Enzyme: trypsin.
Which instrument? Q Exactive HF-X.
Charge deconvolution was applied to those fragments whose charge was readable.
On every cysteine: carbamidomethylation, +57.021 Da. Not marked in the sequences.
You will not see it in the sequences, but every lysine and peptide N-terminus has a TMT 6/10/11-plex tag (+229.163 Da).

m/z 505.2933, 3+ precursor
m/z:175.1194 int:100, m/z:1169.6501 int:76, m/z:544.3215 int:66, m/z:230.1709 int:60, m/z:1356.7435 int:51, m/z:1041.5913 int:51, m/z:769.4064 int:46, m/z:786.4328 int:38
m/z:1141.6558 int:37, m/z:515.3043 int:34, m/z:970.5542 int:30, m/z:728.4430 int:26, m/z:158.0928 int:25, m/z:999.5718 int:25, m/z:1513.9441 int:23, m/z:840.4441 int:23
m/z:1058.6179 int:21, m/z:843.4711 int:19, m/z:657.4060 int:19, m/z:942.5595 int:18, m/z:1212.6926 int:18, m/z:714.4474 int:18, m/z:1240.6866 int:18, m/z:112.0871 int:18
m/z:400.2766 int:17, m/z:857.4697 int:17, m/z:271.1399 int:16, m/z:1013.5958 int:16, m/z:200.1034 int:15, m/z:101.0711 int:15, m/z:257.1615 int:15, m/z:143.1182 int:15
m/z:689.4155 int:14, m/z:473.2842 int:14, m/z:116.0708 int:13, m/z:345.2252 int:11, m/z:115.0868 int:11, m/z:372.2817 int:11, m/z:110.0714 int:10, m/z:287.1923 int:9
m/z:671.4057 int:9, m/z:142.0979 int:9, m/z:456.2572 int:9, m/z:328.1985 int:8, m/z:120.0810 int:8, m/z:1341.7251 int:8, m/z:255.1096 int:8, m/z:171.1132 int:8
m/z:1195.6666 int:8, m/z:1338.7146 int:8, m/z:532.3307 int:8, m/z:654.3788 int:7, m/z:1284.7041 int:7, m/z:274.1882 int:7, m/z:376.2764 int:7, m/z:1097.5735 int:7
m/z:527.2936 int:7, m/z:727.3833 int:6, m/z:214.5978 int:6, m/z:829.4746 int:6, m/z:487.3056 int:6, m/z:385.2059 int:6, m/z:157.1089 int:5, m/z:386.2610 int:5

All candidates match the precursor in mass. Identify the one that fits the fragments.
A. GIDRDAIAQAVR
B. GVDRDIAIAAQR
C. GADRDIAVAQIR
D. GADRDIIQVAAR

Answer: A (GIDRDAIAQAVR). Looking at matched b and y ions, we get 19 for A, 5 for B, 5 for C and 6 for D.

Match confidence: 0.99
Assignments:
175.1194,y1
274.1882,y2
345.2252,y3
473.2842,y4
544.3215,y5
657.4060,y6
728.4430,y7
843.4711,y8
999.5718,y9
287.1923,b1
400.2766,b2
515.3043,b3
671.4057,b4
786.4328,b5
857.4697,b6
970.5542,b7
1041.5913,b8
1169.6501,b9
1240.6866,b10
157.1089,y1-18
158.0928,y1-17
257.1615,y2-17
328.1985,y3-17
456.2572,y4-17
527.2936,y5-17
1097.5735,y10-17
654.3788,b4-17
769.4064,b5-17
385.2059,b5-17^2
840.4441,b6-17
372.2817,a2
487.3056,a3
829.4746,a6
942.5595,a7
1013.5958,a8
1141.6558,a9
1212.6926,a10
143.1182,AV-28 internal
171.1132,AV internal
200.1034,AQ internal
271.1399,AQA internal
101.0711,imm Q
112.0871,imm R-17
230.1709,cleaved tag